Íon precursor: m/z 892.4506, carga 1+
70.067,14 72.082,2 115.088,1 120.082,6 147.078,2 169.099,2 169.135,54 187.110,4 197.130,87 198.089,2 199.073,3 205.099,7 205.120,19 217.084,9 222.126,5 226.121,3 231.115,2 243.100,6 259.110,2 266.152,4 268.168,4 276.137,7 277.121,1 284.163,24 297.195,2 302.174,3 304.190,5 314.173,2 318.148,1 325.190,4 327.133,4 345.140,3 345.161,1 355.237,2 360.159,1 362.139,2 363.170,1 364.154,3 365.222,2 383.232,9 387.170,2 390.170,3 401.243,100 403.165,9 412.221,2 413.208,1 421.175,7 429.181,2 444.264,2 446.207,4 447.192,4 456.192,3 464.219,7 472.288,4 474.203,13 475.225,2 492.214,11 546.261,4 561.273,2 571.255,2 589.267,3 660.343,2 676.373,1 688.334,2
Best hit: SEFGAPVSV
How sure: near certain
Mods: none
Monoisotopic mass: 891.4338 Da
Bonds covered: 6 of 8
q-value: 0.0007
Protein's organism: Homo sapiens
Stretches of unproven order: S1-E2, S8-V9
Ions assigned:
70.067,14(immonium P) 72.082,2(immonium V) 115.088,1(none) 120.082,6(immonium F) 147.078,2(none) 169.099,2(internal-AP) 169.135,54(internal-PV-CO) 187.110,4(y2-H2O) 197.130,87(internal-PV) 198.089,2(none) 199.073,3(none) 205.099,7(internal-FG) 205.120,19(y2) 217.084,9(b2) 222.126,5(none) 226.121,3(internal-GAP) 231.115,2(none) 243.100,6(none) 259.110,2(internal-EF-H2O) 266.152,4(internal-PVS-H2O) 268.168,4(internal-APV) 276.137,7(internal-FGA) 277.121,1(internal-EF) 284.163,24(internal-PVS) 297.195,2(none) 302.174,3(none) 304.190,5(y3) 314.173,2(none) 318.148,1(none) 325.190,4(internal-GAPV) 327.133,4(none) 345.140,3(none) 345.161,1(none) 355.237,2(none) 360.159,1(none) 362.139,2(none) 363.170,1(none) 364.154,3(b3) 365.222,2(none) 383.232,9(y4-H2O) 387.170,2(none) 390.170,3(none) 401.243,100(y4) 403.165,9(b4-H2O) 412.221,2(none) 413.208,1(none) 421.175,7(b4) 429.181,2(none) 444.264,2(none) 446.207,4(none) 447.192,4(none) 456.192,3(none) 464.219,7(a5) 472.288,4(none) 474.203,13(b5-H2O) 475.225,2(none) 492.214,11(b5) 546.261,4(none) 561.273,2(a6) 571.255,2(b6-H2O) 589.267,3(b6) 660.343,2(a7) 676.373,1(y7) 688.334,2(b7)

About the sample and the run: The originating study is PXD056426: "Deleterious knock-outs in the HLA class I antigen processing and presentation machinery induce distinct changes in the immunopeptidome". Sample source (organism): Homo sapiens. Sample conditions: strain: HAP1; material: cultured cells; extract: HLA class I immunopeptides (W6/32 immunoprecipitation). No digest: the peptides were measured without adding a protease. Which instrument and fragmentation? Q Exactive HF and HCD.